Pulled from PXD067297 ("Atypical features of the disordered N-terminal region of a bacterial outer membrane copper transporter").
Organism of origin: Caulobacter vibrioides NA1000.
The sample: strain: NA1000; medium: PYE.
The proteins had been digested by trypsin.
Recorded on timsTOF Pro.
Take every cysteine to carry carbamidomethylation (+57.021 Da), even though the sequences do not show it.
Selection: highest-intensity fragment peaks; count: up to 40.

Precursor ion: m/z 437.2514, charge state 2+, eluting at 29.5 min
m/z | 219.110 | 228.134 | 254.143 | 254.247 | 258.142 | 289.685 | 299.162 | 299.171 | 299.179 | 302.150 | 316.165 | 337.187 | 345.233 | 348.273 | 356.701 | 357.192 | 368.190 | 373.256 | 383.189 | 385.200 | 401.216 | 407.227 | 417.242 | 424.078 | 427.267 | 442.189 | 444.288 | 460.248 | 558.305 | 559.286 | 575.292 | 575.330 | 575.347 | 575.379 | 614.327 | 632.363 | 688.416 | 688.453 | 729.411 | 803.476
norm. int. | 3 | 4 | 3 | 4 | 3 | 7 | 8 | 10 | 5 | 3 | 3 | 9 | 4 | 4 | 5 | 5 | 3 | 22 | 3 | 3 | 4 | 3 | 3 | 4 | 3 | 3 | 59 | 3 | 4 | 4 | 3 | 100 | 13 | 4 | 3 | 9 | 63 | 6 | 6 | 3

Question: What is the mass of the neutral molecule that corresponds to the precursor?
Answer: The expression (m/z − 1.00728) × 2 evaluates to 872.488 Da.

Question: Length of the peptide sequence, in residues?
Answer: Residues: 8.

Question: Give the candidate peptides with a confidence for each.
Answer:
* ANIMAVVR: high, 99%

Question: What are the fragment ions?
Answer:
m/z 373.256: y3
m/z 444.288: y4
m/z 575.330: y5
m/z 688.416: y6
m/z 299.171: b3
m/z 427.267: y4-17
m/z 558.305: y5-17
m/z 228.134: internal NI

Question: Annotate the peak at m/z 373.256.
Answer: The peak at m/z 373.256 comes from y3, that is, the last 3 residues (VVR), charge 1+.

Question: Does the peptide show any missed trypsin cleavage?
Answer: No missed cleavages.

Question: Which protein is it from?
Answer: DNA gyrase subunit A (gyrA, A0A0H3C8L4), residues 496 to 503.

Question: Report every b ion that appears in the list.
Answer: b3.